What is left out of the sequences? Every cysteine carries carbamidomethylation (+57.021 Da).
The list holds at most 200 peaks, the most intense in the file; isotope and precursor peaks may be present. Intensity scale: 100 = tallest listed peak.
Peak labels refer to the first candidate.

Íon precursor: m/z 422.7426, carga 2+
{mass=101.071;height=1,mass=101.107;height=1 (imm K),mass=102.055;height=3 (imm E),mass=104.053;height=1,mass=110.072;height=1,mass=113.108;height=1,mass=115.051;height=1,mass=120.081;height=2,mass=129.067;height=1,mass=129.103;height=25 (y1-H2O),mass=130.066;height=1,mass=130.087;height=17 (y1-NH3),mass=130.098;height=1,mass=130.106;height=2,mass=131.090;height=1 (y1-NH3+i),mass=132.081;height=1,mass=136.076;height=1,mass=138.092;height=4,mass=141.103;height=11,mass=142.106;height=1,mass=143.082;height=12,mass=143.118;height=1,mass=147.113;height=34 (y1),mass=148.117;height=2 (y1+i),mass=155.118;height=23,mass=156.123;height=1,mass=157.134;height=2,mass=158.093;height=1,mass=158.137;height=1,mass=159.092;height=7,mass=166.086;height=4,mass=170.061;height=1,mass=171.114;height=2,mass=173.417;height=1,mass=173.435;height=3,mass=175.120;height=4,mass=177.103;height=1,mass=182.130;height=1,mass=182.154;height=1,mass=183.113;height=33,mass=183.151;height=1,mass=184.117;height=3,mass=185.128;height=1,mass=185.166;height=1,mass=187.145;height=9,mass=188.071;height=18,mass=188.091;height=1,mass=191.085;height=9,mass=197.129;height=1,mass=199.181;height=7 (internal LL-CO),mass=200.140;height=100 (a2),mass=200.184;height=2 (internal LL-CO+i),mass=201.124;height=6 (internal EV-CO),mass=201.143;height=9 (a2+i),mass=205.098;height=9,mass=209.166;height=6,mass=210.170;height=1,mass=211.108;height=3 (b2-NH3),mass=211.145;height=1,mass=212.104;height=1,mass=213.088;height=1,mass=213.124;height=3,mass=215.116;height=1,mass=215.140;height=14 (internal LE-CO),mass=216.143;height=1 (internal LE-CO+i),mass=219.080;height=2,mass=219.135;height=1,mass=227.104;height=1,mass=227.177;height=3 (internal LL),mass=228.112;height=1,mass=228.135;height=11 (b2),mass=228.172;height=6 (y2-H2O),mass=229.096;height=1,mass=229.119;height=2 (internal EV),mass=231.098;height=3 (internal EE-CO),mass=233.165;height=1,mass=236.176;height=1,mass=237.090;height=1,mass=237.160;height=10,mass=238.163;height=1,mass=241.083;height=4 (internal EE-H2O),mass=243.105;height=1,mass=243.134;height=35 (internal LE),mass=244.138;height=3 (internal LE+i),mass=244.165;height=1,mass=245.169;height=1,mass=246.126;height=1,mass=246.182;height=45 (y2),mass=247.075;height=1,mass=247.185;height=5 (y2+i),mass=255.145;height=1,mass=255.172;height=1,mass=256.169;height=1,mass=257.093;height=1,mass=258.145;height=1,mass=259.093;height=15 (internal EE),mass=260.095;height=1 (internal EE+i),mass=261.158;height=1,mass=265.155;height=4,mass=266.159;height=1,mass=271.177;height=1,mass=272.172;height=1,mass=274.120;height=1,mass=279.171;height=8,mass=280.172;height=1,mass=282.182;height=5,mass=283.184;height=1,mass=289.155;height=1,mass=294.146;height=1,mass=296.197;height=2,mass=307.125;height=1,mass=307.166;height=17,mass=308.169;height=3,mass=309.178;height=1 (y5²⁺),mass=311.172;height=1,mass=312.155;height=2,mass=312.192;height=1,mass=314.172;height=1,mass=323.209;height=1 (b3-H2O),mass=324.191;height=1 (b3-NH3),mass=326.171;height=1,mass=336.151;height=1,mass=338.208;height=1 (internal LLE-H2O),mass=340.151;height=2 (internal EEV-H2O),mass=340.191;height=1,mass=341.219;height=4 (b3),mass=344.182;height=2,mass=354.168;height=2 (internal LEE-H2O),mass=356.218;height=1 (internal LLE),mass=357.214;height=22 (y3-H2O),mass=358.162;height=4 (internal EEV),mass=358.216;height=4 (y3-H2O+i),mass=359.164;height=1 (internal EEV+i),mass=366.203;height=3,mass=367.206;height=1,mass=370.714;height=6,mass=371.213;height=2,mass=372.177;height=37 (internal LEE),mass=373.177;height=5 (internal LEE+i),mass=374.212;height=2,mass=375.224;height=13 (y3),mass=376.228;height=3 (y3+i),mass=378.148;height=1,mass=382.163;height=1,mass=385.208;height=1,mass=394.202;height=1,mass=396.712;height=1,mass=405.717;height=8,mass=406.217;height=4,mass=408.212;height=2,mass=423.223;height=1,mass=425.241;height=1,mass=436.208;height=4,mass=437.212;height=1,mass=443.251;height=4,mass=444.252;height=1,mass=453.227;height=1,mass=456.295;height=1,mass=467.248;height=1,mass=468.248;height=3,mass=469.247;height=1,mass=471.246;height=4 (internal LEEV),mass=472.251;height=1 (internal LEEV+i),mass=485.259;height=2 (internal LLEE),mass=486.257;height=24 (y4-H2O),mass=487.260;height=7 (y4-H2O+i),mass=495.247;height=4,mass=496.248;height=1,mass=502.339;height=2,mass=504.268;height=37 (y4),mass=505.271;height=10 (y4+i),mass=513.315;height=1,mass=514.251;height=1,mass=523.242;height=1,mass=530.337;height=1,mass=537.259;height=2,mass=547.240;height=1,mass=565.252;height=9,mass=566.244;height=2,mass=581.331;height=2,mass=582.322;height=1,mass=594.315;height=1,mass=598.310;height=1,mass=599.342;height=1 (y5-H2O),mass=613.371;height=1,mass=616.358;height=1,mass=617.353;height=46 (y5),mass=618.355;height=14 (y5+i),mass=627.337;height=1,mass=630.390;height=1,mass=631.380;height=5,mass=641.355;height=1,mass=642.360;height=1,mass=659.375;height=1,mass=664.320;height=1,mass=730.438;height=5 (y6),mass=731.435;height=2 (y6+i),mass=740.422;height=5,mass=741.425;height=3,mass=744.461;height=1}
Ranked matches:
- NLLEEVK 99%
PTMs: none; Molecular formula: C37H65N9O13; Precursor mass error: +0.5 ppm; Backbone bonds with an ion: 6 of 6; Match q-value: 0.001

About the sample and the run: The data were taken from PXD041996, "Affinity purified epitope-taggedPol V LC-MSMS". Organism(s): Arabidopsis thaliana. RNA polymerase V was affinity purified from an Arabidopsis thaliana T87 cell line stably expressing FLAG-tagged NRPE1 and analysed by LC-MS/MS to confirm its subunit composition, supporting a cryo-EM structure of the Pol V elongation complex bound to KTF1. A single run was acquired. Sample details: strain: T87 cell line; material: cultured cells; genotype: stably expressing 3xFLAG-10xHis-NRPE1 and GFP; extract: anti-FLAG affinity purified Pol V complex; medium: JPL3 medium. Digestion: trypsin. The peptide ions were fragmented by HCD; the mass spectrometer was Q Exactive.